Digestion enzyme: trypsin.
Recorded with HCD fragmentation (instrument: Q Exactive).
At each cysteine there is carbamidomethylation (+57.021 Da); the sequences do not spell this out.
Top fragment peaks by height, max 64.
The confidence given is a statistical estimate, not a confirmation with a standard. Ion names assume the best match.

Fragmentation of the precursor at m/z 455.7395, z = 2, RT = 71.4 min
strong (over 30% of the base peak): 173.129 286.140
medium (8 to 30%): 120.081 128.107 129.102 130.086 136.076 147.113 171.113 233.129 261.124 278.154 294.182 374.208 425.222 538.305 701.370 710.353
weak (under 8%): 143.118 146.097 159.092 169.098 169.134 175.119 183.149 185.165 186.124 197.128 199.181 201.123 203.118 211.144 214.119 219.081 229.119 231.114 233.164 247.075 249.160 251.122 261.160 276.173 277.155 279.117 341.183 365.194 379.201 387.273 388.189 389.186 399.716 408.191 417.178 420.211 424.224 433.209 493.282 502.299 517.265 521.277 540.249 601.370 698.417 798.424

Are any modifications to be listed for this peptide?
Negative.

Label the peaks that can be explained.
| m/z | ion |
|---|---|
| 147.113 | y1 |
| 294.182 | y2 |
| 425.222 | y3 |
| 540.249 | y4 |
| 710.353 | y6 |
| 201.123 | b2 |
| 129.102 | y1-H2O |
| 130.086 | y1-NH3 |
| 276.173 | y2-H2O |
| 277.155 | y2-NH3 |
| 408.191 | y3-NH3 |
| 173.129 | a2 |
| 143.118 | internal-IG-CO |
| 171.113 | internal-IG |
| 219.081 | internal-DM-CO |
| 229.119 | internal-LD |
| 247.075 | internal-DM |
| 251.122 | internal-MF-CO |
| 279.117 | internal-MF |
| 286.140 | internal-GLD |
| 417.178 | internal-GLDM |
| 120.081 | imm(F) |

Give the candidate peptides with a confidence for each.
SIGLDMFK
Conf.: firm
Likely interfering peptide: IPYLFMK [z=2] - b2 211.144, y2 278.154, b3 374.208, y4 538.305, y5 701.370, y6 798.424